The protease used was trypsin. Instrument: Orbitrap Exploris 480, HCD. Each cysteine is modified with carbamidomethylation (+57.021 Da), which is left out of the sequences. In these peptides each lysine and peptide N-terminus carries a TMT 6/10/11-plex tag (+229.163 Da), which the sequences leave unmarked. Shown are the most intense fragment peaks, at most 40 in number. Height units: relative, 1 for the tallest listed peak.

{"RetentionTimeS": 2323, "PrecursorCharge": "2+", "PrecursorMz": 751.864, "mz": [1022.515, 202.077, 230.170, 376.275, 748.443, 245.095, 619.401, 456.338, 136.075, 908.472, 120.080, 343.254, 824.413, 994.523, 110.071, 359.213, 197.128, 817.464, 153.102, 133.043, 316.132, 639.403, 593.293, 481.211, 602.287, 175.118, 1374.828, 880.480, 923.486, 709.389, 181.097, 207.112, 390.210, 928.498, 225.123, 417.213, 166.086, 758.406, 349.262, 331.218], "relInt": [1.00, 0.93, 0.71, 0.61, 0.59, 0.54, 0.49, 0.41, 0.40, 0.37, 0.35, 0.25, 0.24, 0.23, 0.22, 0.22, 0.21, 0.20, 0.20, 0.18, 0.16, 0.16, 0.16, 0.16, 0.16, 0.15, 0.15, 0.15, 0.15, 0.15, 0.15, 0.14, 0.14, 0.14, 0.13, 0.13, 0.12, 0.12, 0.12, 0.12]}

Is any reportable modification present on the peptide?
Yes. Present: oxidation on M8.

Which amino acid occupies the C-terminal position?
Phenylalanine, symbol F.

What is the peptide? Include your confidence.
- LLYECNPM(ox)AF | 98%

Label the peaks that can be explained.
{"y1": 166.086, "y4": 481.211, "b1": 343.254, "b2": 456.338, "b3": 619.401, "b4": 748.443, "b5": 908.472, "b6": 1022.515, "y4-CH4SO": 417.213, "a5": 880.480, "a6": 994.523, "int. PM(ox)A": 316.132, "imm. F": 120.080, "imm. C(cam)": 133.043, "imm. Y": 136.075, "whole tag": 230.170}